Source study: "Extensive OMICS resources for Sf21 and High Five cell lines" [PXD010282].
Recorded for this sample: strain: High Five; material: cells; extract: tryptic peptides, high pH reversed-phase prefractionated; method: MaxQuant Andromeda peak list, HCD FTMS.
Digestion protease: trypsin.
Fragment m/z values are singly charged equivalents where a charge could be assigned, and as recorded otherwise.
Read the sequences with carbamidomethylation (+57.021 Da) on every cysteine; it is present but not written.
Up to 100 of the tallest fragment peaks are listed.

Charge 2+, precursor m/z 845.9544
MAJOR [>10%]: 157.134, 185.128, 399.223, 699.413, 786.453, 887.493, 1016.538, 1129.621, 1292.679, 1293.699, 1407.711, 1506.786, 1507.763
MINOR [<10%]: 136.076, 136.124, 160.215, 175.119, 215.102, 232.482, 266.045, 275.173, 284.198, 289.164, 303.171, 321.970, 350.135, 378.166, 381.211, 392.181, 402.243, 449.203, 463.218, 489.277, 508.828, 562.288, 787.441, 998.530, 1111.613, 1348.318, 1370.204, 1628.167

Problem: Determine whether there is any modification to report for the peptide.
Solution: None.

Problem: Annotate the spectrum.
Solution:
y1 +R 175.119
y2 +N 289.164
y3 +I 402.243
y4 +S 489.277
y6 +PL 699.413
y7 +S 786.453
y8 +T 887.493
y9 +E 1016.538
y10 +L 1129.621
y11 +Y 1292.679
y12 +D 1407.711
y13 +V 1506.786
b2 +AI 185.128
b3 +V 284.198
b4 +D 399.223
b5 +Y 562.288
y9-H2O 998.530
y10-H2O 1111.613
b4-H2O 381.211
a2 157.134
int. VD 215.102
int. VDY 378.166
int. DYL 392.181
imm Y 136.076

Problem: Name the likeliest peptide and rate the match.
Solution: AIVDYLETSPLSINR
Estimated confidence: 0.99

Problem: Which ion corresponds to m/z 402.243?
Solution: The signal at m/z 402.243 corresponds to y3, namely the last 3 residues (INR), charge 1+.

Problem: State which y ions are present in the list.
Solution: y1, y2, y3, y4, y6, y7, y8, y9, y10, y11, y12 and y13.